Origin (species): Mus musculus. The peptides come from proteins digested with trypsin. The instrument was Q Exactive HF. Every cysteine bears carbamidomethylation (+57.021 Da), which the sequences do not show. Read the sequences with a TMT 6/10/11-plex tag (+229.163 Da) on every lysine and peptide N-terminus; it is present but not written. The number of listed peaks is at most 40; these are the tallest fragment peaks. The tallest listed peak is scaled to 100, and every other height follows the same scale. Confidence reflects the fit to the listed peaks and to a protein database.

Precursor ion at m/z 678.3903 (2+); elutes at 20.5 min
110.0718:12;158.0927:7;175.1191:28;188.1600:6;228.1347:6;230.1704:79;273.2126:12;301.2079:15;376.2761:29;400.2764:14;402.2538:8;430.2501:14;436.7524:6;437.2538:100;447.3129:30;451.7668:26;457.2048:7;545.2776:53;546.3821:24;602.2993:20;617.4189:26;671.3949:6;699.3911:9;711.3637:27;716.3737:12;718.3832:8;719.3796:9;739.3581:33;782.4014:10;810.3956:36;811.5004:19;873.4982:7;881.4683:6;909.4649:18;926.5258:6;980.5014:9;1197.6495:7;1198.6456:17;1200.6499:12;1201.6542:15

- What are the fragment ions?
  376.28 (y1), 447.31 (y2), 546.38 (y3), 617.42 (y4), 811.50 (y6), 926.53 (y7), 301.21 (b1), 430.25 (b2), 545.28 (b3), 602.30 (b4), 739.36 (b5), 810.40 (b6), 909.46 (b7), 980.50 (b8), 273.21 (a1), 402.25 (a2), 711.36 (a5), 782.40 (a6), 881.47 (a7), 110.07 (H immonium), 230.17 (cleaved tag)

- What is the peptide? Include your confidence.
  AEDGHAVAK, probability 99%